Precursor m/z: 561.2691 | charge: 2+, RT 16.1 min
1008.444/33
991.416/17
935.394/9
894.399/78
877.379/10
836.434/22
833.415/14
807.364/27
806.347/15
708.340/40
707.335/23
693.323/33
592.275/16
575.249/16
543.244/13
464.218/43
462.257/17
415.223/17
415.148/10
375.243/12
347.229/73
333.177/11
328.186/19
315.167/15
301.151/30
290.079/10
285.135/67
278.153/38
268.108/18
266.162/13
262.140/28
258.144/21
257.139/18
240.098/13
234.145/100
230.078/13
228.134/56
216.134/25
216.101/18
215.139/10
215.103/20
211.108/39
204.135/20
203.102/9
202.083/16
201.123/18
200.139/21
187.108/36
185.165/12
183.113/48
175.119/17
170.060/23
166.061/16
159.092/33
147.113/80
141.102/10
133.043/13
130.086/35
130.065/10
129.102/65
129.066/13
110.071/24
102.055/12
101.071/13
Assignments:
- y1+, 147.113
- y2+, 278.153
- y4+, 464.218
- y5+, 592.275
- y6+, 693.323
- y7+, 807.364
- y8+, 894.399
- y9+, 1008.444
- b2+, 228.134
- b3+, 315.167
- y1-H2O+, 129.102
- y1-NH3+, 130.086
- y5-NH3+, 575.249
- y8-NH3+, 877.379
- y9-NH3+, 991.416
- b2-NH3+, 211.108
- a2+, 200.139
- immonium Q, 101.071
- immonium E, 102.055
What it could be:
* LNSNTQGEMK (confidence 99%)
Molecular formula: C44H76N14O18S; Explained intensity: 39%; Backbone bonds with an ion: 8 of 9; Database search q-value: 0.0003; Source protein: Urokinase-type plasminogen activator (PLAU, P00749); Protein positions: 244-253; Neutral mass: 1120.524 Da

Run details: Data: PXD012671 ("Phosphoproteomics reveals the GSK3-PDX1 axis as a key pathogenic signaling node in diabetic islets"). Species in the dataset: Homo sapiens and Mus musculus. Sample conditions: material: pancreatic islets. The enzyme used for digestion was trypsin. Measured on Q Exactive (HCD).